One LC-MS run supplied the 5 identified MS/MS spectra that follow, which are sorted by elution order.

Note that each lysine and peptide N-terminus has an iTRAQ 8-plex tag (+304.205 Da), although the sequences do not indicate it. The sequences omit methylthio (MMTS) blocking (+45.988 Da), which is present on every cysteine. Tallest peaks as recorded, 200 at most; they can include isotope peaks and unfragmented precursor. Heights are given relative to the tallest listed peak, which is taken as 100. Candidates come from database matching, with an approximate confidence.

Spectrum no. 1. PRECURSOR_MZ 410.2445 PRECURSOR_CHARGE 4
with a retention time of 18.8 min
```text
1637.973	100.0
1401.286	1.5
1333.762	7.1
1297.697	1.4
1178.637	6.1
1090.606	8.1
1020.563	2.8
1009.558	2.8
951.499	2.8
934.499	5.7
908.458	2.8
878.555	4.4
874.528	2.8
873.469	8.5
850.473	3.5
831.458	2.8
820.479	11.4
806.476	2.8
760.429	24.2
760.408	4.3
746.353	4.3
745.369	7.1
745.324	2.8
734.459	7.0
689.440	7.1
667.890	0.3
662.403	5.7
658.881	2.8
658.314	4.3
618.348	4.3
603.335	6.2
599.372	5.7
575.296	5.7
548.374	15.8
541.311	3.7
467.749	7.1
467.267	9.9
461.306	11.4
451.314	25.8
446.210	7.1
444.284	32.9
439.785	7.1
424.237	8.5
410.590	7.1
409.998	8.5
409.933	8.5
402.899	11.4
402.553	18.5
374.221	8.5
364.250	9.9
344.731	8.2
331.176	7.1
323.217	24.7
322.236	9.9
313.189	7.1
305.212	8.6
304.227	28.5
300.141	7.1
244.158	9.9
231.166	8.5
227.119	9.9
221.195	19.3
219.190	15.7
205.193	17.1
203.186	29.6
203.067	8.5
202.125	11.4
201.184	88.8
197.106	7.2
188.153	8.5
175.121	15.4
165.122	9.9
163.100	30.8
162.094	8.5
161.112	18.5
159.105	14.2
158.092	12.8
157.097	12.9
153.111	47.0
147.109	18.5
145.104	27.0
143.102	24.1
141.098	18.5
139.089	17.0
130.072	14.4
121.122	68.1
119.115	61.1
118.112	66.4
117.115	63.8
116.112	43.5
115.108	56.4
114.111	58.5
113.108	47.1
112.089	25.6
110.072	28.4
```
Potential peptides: {"RPSDSSRPK": 0.90}
Modifications: only the fixed ones
Molecular formula: C55[13C]14H120N22[15N]2O21
Calculated mass: 1636.9470 Da
Precursor mass error: +1.1 ppm
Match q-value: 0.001
Protein: SNW domain-containing protein 1 (SNW1, Q13573)
Observed mass: 1636.949 Da
Annotation: 451.314 -> y1+ +K; 548.374 -> y2+ +P; 878.555 -> y5+ +SSR; 461.306 -> b1+ +R; 231.166 -> b1++; 760.429 -> b4+ +PSD; 424.237 -> b5++ +S; 934.499 -> b6+ +S; 467.749 -> b6++; 1090.606 -> b7+ +R; 1637.973 -> prec+; 112.089 -> immonium R-NH3; 305.212 -> whole tag; 113.108 -> reporter ion; 114.111 -> reporter ion; 115.108 -> reporter ion; 116.112 -> reporter ion; 117.115 -> reporter ion; 118.112 -> reporter ion; 119.115 -> reporter ion; 121.122 -> reporter ion

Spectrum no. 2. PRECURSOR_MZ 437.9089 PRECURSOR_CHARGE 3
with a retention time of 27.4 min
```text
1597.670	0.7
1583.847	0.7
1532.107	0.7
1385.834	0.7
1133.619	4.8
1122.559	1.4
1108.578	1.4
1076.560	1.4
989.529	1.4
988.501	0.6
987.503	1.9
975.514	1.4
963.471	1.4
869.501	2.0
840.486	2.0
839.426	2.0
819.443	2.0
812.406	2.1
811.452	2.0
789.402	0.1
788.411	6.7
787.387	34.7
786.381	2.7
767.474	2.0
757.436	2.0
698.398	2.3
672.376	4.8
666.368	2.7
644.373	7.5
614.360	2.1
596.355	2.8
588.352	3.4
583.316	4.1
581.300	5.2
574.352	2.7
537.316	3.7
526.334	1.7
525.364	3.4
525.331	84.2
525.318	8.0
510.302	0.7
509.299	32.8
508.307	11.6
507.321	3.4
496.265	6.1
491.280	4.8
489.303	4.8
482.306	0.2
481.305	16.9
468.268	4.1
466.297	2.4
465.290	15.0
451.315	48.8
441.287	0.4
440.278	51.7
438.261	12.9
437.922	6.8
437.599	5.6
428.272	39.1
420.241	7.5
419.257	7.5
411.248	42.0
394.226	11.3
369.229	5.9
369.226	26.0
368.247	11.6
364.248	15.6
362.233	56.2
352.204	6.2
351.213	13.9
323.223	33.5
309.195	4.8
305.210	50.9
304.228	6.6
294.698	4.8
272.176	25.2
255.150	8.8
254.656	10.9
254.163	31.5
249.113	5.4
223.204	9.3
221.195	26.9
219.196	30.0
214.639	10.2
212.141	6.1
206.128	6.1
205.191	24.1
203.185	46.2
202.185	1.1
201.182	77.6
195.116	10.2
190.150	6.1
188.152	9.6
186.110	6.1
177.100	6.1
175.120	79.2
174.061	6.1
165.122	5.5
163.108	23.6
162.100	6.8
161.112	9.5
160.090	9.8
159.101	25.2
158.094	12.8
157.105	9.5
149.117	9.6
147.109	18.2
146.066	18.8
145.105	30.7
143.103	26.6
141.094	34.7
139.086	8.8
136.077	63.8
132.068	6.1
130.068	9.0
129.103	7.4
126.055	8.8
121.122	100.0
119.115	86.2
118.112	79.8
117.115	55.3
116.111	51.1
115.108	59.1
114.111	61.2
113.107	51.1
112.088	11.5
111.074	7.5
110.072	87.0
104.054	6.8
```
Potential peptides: {"GFYDPPRR": 0.98}
Modifications: only the fixed ones
Molecular formula: C53[13C]7H90N17[15N]O15
Calculated mass: 1310.7038 Da
Precursor mass error: +0.8 ppm
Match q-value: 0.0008
Protein: Heterogeneous nuclear ribonucleoprotein H3 (HNRNPH3, P31942)
Observed mass: 1310.705 Da
Annotation: 175.120 -> y1+ +R; 428.272 -> y3+ +PR; 214.639 -> y3++; 525.331 -> y4+ +P; 362.233 -> b1+ +G; 509.299 -> b2+ +F; 672.376 -> b3+ +Y; 787.387 -> b4+ +D; 158.094 -> y1-NH3+; 411.248 -> y3-NH3+; 206.128 -> y3-NH3++; 508.307 -> y4-NH3+; 254.656 -> y4-NH3++; 786.381 -> y6-NH3+; 963.471 -> b6-H2O+; 481.305 -> a2+; 644.373 -> a3+; 351.213 -> int. PPR; 136.077 -> immonium Y; 305.210 -> whole tag; 113.107 -> reporter ion; 114.111 -> reporter ion; 115.108 -> reporter ion; 116.111 -> reporter ion; 117.115 -> reporter ion; 118.112 -> reporter ion; 119.115 -> reporter ion; 121.122 -> reporter ion; 482.306 -> a2+ 13C; 510.302 -> b2+ 13C; 526.334 -> y4+ 13C

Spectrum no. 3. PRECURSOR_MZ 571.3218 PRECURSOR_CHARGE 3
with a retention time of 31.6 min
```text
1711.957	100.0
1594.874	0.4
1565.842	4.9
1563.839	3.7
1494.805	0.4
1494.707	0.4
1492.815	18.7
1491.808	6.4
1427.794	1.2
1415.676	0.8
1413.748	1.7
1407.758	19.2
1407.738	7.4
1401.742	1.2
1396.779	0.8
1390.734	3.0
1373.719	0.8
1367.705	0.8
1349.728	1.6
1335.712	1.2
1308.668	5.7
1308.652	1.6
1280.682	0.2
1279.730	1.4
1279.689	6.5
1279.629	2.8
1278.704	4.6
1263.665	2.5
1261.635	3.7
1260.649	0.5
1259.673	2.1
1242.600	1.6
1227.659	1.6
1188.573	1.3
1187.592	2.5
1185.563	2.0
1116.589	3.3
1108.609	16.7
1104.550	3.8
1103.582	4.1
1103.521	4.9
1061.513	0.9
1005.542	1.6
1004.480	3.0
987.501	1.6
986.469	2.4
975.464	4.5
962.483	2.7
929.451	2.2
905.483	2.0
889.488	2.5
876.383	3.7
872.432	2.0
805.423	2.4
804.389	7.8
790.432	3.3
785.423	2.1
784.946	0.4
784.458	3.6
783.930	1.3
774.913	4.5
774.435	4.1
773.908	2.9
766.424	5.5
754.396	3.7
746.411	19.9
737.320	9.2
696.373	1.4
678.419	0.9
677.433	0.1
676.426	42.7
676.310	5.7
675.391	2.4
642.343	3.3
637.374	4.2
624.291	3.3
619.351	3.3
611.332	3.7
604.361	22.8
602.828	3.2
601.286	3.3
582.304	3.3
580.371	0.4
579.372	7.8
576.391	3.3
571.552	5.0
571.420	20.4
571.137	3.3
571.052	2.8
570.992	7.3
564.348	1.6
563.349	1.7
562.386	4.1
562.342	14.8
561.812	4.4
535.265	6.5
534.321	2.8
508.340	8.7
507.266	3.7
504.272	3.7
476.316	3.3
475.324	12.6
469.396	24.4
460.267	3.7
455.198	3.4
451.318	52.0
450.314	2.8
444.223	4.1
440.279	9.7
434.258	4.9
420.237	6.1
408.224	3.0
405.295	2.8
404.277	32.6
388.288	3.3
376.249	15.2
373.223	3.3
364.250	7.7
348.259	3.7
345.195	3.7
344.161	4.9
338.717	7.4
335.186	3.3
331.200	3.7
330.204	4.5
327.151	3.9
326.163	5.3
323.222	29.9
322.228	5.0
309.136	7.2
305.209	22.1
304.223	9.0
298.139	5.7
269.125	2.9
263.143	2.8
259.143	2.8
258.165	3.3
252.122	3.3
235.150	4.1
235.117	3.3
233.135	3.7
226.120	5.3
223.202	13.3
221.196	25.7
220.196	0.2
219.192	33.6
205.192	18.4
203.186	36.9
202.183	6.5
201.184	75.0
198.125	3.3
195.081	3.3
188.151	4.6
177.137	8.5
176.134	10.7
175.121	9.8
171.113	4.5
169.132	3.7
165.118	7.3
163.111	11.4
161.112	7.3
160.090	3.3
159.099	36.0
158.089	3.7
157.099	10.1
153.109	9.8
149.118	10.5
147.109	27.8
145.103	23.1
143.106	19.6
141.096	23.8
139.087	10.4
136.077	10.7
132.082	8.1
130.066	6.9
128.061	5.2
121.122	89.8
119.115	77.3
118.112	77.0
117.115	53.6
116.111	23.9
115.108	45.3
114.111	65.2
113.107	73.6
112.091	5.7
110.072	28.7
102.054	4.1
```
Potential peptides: {"VAEWREEGK": 0.90}
Modifications: only the fixed ones
Molecular formula: C62[13C]14H122N20[15N]2O22
Calculated mass: 1710.9514 Da
Precursor mass error: -4.6 ppm
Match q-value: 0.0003
Protein: RuvB-like 2 (RUVBL2, Q9Y230)
Observed mass: 1710.944 Da
Annotation: 451.318 -> y1+ +K; 508.340 -> y2+ +G; 637.374 -> y3+ +E; 766.424 -> y4+ +E; 1108.609 -> y6+ +WR; 1308.668 -> y8+ +AE; 404.277 -> b1+ +V; 475.324 -> b2+ +A; 604.361 -> b3+ +E; 790.432 -> b4+ +W; 602.828 -> b7++ +REE; 1261.635 -> b8+ +G; 905.483 -> y5-NH3+; 1187.592 -> b7-NH3+; 1711.957 -> prec+; 102.054 -> immonium E; 113.107 -> reporter ion; 114.111 -> reporter ion; 115.108 -> reporter ion; 116.111 -> reporter ion; 117.115 -> reporter ion; 118.112 -> reporter ion; 119.115 -> reporter ion; 121.122 -> reporter ion

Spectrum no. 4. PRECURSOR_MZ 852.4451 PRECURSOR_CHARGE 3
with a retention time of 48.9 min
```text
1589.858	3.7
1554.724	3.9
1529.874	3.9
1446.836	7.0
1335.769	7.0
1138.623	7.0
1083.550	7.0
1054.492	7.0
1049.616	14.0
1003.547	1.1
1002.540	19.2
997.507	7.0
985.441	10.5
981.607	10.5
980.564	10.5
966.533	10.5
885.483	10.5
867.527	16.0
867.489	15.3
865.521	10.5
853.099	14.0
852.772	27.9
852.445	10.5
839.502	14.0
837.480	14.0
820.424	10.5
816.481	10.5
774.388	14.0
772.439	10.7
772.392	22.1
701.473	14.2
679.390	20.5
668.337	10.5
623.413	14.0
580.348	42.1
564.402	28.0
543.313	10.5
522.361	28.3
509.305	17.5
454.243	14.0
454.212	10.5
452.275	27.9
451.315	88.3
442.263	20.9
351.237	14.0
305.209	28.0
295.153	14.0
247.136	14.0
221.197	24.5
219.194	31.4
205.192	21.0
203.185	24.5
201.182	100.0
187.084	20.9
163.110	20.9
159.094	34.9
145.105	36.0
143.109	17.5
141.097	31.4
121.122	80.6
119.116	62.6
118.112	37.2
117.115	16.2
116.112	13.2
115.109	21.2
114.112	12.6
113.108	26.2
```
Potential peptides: {"FGAVWTGDNTAEWDHLK": 0.99}
Modifications: only the fixed ones
Molecular formula: C103[13C]14H171N29[15N]2O33
Calculated mass: 2554.3066 Da
Precursor mass error: +2.7 ppm
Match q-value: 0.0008
Protein: Neutral alpha-glucosidase AB (GANAB, Q14697)
Observed mass: 2554.313 Da
Annotation: 451.315 -> y1+ +K; 564.402 -> y2+ +L; 701.473 -> y3+ +H; 351.237 -> y3++; 816.481 -> y4+ +D; 452.275 -> b1+ +F; 509.305 -> b2+ +G; 580.348 -> b3+ +A; 966.533 -> b6+ +VWT; 852.445 -> prec+++; 159.094 -> immonium W; 113.108 -> reporter ion; 114.112 -> reporter ion; 115.109 -> reporter ion; 116.112 -> reporter ion; 117.115 -> reporter ion; 118.112 -> reporter ion; 119.116 -> reporter ion; 121.122 -> reporter ion

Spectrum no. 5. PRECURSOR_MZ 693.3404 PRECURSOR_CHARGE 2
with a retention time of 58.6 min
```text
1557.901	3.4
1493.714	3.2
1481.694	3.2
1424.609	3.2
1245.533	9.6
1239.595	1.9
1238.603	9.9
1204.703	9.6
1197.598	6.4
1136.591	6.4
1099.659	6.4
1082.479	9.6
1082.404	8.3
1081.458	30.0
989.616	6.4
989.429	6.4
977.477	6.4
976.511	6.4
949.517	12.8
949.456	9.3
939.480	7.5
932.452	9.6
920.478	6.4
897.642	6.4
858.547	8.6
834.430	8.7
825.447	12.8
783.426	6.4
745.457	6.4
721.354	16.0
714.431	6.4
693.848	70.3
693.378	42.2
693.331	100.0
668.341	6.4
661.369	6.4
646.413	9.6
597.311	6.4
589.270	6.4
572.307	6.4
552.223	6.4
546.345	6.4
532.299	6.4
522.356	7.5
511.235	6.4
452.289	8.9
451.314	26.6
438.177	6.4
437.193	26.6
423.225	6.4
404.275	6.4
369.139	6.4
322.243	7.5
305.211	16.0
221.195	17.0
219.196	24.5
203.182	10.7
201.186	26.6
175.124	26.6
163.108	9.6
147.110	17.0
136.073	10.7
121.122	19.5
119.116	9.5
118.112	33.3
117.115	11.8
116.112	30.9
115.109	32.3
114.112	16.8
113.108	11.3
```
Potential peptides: {"CGPLIDLCR": 0.90}
Modifications: only the fixed ones
Molecular formula: C50[13C]7H100N15[15N]O15S4
Calculated mass: 1384.6642 Da
Precursor mass error: +1.5 ppm
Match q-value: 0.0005
Protein: Threonine--tRNA ligase 1, cytoplasmic (TARS1, P26639)
Observed mass: 1384.666 Da
Annotation: 437.193 -> y3+ +LCR; 552.223 -> y4+ +D; 932.452 -> y8+; 721.354 -> b4+; 834.430 -> b5+ +I; 949.456 -> b6+ +D; 693.331 -> prec++; 113.108 -> reporter ion; 114.112 -> reporter ion; 115.109 -> reporter ion; 116.112 -> reporter ion; 117.115 -> reporter ion; 118.112 -> reporter ion; 119.116 -> reporter ion; 121.122 -> reporter ion

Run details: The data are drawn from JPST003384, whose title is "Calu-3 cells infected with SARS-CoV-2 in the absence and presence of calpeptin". The sample is from Homo sapiens. Cell lysate proteins digested and fractionated (apparently cation exchange, CEX fractions); 85 min LC gradient on a TripleTOF 5600. Sample conditions: strain: Calu-3; material: cells. The sample was digested using trypsin. The peptides were measured on TripleTOF 5600.